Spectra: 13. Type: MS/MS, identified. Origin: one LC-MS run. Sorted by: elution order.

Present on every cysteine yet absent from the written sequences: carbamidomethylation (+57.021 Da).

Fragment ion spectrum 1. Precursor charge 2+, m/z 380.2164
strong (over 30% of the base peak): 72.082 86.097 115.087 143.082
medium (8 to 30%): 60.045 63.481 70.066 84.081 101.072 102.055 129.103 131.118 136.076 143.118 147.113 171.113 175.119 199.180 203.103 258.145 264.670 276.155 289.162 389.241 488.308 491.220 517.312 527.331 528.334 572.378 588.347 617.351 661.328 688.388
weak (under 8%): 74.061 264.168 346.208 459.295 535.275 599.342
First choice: AAEVLEK (99%)
Precursor error: +1.1 ppm | Share of listed intensity explained: 59%
Fragment matches: 147.113 -> y1 | 276.155 -> y2 | 389.241 -> y3 | 488.308 -> y4 | 617.351 -> y5 | 688.388 -> y6 | 143.082 -> b2 | 129.103 -> y1-H2O | 258.145 -> y2-H2O | 599.342 -> y5-H2O | 115.087 -> a2 | 72.082 -> imm V | 84.081 -> imm K-NH3 | 86.097 -> imm L/I | 102.055 -> imm E

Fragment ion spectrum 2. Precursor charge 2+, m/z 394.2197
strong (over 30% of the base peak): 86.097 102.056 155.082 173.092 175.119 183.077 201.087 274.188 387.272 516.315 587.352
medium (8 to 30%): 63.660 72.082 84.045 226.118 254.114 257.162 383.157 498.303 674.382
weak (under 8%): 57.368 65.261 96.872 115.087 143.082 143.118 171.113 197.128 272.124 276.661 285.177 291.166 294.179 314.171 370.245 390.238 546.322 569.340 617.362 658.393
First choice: EAAEIVR (99%)
Precursor error: +1.6 ppm | Share of listed intensity explained: 85%
Fragment matches: 175.119 -> y1 | 274.188 -> y2 | 387.272 -> y3 | 516.315 -> y4 | 587.352 -> y5 | 294.179 -> y5^2 | 658.393 -> y6 | 201.087 -> b2 | 272.124 -> b3 | 257.162 -> y2-NH3 | 370.245 -> y3-NH3 | 498.303 -> y4-H2O | 569.340 -> y5-H2O | 285.177 -> y5-H2O^2 | 183.077 -> b2-H2O | 254.114 -> b3-H2O | 383.157 -> b4-H2O | 102.056 -> a1 | 173.092 -> a2 | 115.087 -> internal AA-CO | 143.082 -> internal AA | 314.171 -> internal AEI | 72.082 -> imm V | 84.045 -> imm E-H2O | 86.097 -> imm L/I

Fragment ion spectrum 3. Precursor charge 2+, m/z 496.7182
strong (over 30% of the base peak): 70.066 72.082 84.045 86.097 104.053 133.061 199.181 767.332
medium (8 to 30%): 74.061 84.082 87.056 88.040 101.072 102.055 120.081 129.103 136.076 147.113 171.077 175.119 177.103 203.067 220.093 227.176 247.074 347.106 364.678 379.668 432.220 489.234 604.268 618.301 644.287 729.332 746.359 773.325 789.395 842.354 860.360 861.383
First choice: MDQWQER (99%)
Precursor error: +3.7 ppm | Share of listed intensity explained: 30%
Fragment matches: 175.119 -> y1 | 432.220 -> y3 | 618.301 -> y4 | 746.359 -> y5 | 861.383 -> y6 | 247.074 -> b2 | 729.332 -> y5-NH3 | 364.678 -> y5-H2O^2 | 84.045 -> imm E-H2O | 88.040 -> imm D | 101.072 -> imm Q | 102.055 -> imm E | 104.053 -> imm M

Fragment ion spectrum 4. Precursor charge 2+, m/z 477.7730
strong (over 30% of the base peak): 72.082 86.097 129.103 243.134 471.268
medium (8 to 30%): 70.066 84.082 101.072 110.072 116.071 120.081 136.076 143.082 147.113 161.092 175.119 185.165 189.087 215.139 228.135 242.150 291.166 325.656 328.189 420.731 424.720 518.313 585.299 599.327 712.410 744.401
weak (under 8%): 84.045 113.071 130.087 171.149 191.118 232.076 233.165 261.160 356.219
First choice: LELQPAGAR (95%)
Precursor error: +2.1 ppm | Share of listed intensity explained: 51%
Fragment matches: 175.119 -> y1 | 471.268 -> y5 | 599.327 -> y6 | 712.410 -> y7 | 243.134 -> b2 | 356.219 -> b3 | 215.139 -> a2 | 242.150 -> internal LQ | 70.066 -> imm P | 84.045 -> imm E-H2O | 86.097 -> imm L/I | 101.072 -> imm Q

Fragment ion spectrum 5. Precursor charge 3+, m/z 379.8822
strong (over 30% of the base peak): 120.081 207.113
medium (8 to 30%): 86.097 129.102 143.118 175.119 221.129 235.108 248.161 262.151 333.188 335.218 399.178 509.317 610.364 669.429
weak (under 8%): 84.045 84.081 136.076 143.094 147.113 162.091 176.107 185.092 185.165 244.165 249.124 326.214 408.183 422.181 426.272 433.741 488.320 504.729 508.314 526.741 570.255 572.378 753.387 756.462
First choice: FSFSPSLKPK (99%)
Precursor error: +1.6 ppm | Share of listed intensity explained: 59%
Fragment matches: 147.113 -> y1 | 244.165 -> y2 | 572.378 -> y5 | 669.429 -> y6 | 335.218 -> y6^2 | 756.462 -> y7 | 235.108 -> b2 | 129.102 -> y1-H2O | 326.214 -> y6-H2O^2 | 207.113 -> a2 | 185.092 -> internal SP | 426.272 -> internal PSLK | 84.081 -> imm K-NH3 | 86.097 -> imm L/I | 120.081 -> imm F

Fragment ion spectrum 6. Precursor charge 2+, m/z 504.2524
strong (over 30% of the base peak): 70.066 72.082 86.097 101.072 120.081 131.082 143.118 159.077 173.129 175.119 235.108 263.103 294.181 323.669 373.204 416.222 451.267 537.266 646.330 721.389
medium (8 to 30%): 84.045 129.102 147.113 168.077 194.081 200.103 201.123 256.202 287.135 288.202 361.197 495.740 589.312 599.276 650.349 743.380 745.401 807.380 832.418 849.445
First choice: SLAM[Oxidation]LDWR (99%)
Precursor error: -0.4 ppm | Share of listed intensity explained: 20%
Fragment matches: 175.119 -> y1 | 361.197 -> y2 | 589.312 -> y4 | 807.380 -> y6 | 201.123 -> b2 | 743.380 -> y6-CH4SO | 173.129 -> a2 | 495.740 -> precursor-NH3^2 | 86.097 -> imm L/I

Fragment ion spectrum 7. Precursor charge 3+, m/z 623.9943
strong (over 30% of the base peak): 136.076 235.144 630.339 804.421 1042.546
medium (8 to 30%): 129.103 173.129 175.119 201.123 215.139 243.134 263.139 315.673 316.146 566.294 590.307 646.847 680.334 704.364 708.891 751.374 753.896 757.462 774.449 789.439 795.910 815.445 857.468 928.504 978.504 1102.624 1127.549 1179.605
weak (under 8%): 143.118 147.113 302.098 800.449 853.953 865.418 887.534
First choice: YVTVDLHNAGGIPQVMR (99%)
Precursor error: +2.3 ppm | Share of listed intensity explained: 75%
Fragment matches: 175.119 -> y1 | 630.339 -> y5 | 315.673 -> y5^2 | 800.449 -> y7 | 857.468 -> y8 | 928.504 -> y9 | 1042.546 -> y10 | 1179.605 -> y11 | 590.307 -> y11^2 | 646.847 -> y12^2 | 704.364 -> y13^2 | 753.896 -> y14^2 | 804.421 -> y15^2 | 853.953 -> y16^2 | 263.139 -> b2 | 1127.549 -> b11 | 795.910 -> y15-NH3^2 | 235.144 -> a2 | 173.129 -> internal VT-CO | 201.123 -> internal VT | 136.076 -> imm Y

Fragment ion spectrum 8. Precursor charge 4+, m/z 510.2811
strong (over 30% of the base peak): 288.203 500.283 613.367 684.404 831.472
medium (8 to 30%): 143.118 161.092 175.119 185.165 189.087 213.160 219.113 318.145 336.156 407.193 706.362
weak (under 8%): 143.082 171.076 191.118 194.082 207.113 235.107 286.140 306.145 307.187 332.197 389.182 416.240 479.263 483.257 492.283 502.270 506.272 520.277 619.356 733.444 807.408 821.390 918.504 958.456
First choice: IVVLDTNVLLHDPEAPHR (90%)
Precursor error: -2.7 ppm | Share of listed intensity explained: 9%
Fragment matches: 175.119 -> y1 | 706.362 -> y6 | 821.390 -> y7 | 958.456 -> y8 | 807.408 -> y14^2 | 213.160 -> b2 | 185.165 -> a2

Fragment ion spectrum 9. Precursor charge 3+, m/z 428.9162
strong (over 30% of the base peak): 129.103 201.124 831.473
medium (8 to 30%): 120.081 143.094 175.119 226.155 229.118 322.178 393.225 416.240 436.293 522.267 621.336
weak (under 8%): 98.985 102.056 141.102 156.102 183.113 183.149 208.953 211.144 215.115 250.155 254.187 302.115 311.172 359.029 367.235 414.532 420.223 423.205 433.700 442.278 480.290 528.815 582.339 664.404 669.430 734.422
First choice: DLPKPLVEAFR (99%)
Precursor error: +2.3 ppm | Share of listed intensity explained: 67%
Fragment matches: 175.119 -> y1 | 393.225 -> y3 | 522.267 -> y4 | 621.336 -> y5 | 311.172 -> y5^2 | 734.422 -> y6 | 831.473 -> y7 | 416.240 -> y7^2 | 480.290 -> y8^2 | 528.815 -> y9^2 | 229.118 -> b2 | 664.404 -> b6 | 201.124 -> a2 | 183.149 -> internal LP-CO | 211.144 -> internal LP | 226.155 -> internal PK | 436.293 -> internal LPKP | 102.056 -> imm E | 120.081 -> imm F

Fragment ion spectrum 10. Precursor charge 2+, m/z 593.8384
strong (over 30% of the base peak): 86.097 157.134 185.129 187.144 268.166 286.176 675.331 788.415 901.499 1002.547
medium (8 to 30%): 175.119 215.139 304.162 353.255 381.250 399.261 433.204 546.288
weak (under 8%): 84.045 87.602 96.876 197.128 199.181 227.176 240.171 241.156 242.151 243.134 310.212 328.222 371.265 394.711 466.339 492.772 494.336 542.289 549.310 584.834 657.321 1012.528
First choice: ALTLIELEER (99%)
Precursor error: +1.5 ppm | Share of listed intensity explained: 95%
Fragment matches: 175.119 -> y1 | 304.162 -> y2 | 433.204 -> y3 | 546.288 -> y4 | 675.331 -> y5 | 788.415 -> y6 | 394.711 -> y6^2 | 901.499 -> y7 | 1002.547 -> y8 | 185.129 -> b2 | 286.176 -> b3 | 399.261 -> b4 | 657.321 -> y5-H2O | 492.772 -> y8-H2O^2 | 549.310 -> y9-H2O^2 | 268.166 -> b3-H2O | 381.250 -> b4-H2O | 494.336 -> b5-H2O | 157.134 -> a2 | 371.265 -> a4 | 584.834 -> precursor-H2O^2 | 187.144 -> internal LT-CO | 197.128 -> internal LT-H2O | 199.181 -> internal LI-CO | 215.139 -> internal LT | 227.176 -> internal LI | 243.134 -> internal IE | 310.212 -> internal LTL-H2O | 328.222 -> internal LTL | 84.045 -> imm E-H2O | 86.097 -> imm L/I

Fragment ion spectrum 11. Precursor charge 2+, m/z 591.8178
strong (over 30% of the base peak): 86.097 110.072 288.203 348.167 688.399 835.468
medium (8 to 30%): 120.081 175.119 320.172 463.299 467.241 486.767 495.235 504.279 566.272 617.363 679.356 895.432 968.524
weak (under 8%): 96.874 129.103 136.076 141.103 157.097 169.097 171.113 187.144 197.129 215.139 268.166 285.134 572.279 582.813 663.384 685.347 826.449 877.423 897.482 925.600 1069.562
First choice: [Gln->pyro-Glu]-QVHFALTDLR (99%)
Precursor error: +1.5 ppm | Share of listed intensity explained: 83%
Fragment matches: 175.119 -> y1 | 288.203 -> y2 | 504.279 -> y4 | 617.363 -> y5 | 688.399 -> y6 | 835.468 -> y7 | 486.767 -> y8^2 | 348.167 -> b3 | 495.235 -> b4 | 566.272 -> b5 | 679.356 -> b6 | 895.432 -> b8 | 877.423 -> b8-H2O | 320.172 -> a3 | 467.241 -> a4 | 582.813 -> precursor-H2O^2 | 187.144 -> internal LT-CO | 197.129 -> internal LT-H2O | 215.139 -> internal LT | 285.134 -> internal HF | 86.097 -> imm L/I | 110.072 -> imm H | 120.081 -> imm F

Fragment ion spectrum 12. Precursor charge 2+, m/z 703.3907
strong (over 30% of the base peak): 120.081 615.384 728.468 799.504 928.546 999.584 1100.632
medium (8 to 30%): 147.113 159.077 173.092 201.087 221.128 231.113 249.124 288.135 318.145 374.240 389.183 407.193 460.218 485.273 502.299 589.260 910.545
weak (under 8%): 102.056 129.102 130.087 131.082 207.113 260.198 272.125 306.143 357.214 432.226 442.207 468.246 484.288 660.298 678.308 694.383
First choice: ASFTAEALLQNLK (99%)
Precursor error: +4.0 ppm | Share of listed intensity explained: 95%
Fragment matches: 147.113 -> y1 | 260.198 -> y2 | 374.240 -> y3 | 502.299 -> y4 | 615.384 -> y5 | 728.468 -> y6 | 799.504 -> y7 | 928.546 -> y8 | 999.584 -> y9 | 1100.632 -> y10 | 159.077 -> b2 | 306.143 -> b3 | 407.193 -> b4 | 678.308 -> b7 | 129.102 -> y1-H2O | 130.087 -> y1-NH3 | 357.214 -> y3-NH3 | 484.288 -> y4-H2O | 485.273 -> y4-NH3 | 910.545 -> y8-H2O | 288.135 -> b3-H2O | 389.183 -> b4-H2O | 460.218 -> b5-H2O | 589.260 -> b6-H2O | 660.298 -> b7-H2O | 131.082 -> a2 | 694.383 -> precursor-H2O^2 | 173.092 -> internal TA | 201.087 -> internal AE | 221.128 -> internal FT-CO | 231.113 -> internal FT-H2O | 249.124 -> internal FT | 272.125 -> internal AEA | 102.056 -> imm E | 120.081 -> imm F

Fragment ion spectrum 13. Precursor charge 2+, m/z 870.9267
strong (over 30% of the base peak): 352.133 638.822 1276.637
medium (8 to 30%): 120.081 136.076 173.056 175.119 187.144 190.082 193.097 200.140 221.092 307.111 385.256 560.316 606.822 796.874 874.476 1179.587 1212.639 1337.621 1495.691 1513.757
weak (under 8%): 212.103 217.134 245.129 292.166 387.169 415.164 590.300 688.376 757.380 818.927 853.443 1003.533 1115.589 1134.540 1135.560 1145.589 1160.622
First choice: GYMLPPGLSFVAM[Oxidation]GER (90%)
Precursor error: +0.8 ppm | Share of listed intensity explained: 60%
Fragment matches: 175.119 -> y1 | 1179.587 -> y11 | 590.300 -> y11^2 | 1276.637 -> y12 | 638.822 -> y12^2 | 221.092 -> b2 | 352.133 -> b3 | 1115.589 -> y11-CH4SO | 1212.639 -> y12-CH4SO | 606.822 -> y12-CH4SO^2 | 193.097 -> a2 | 120.081 -> imm F | 136.076 -> imm Y

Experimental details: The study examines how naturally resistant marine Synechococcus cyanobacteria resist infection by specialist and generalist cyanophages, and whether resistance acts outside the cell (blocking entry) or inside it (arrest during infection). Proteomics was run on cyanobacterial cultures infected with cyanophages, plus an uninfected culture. Conditions of this sample: organism: Synechococcus; treatment: cyanophage infection. The enzyme used for digestion was trypsin. The mass spectrometer used was Q Exactive, with HCD as the fragmentation method.